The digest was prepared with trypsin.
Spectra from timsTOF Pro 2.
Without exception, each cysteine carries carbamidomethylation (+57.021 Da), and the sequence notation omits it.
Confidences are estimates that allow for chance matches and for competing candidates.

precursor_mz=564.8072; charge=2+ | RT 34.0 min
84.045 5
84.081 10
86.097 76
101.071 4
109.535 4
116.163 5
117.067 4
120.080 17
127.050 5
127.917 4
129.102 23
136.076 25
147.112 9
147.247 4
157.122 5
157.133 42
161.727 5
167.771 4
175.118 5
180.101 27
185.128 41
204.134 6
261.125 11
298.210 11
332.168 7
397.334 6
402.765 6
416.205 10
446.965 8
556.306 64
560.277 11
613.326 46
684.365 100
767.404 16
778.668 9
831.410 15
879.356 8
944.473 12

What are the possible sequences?
ALLM(+15.99)AGPPGTGK
Est. probability: 99%
Alternative assignments: none

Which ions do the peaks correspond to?
K-NH3 immonium	84.081
L/I immonium	86.097
y1-H2O	129.102
y1	147.112
a2	157.133
b2	185.128
y2	204.134
internal LM(+15.99)	261.125
b3	298.210
y9++	416.205
y6	556.306
y7	613.326
y8	684.365
b8	767.404
y9	831.410
y10	944.473

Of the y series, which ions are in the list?
y1, y2, y6, y7, y8, y9 and y10.

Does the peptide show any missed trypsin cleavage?
There are none.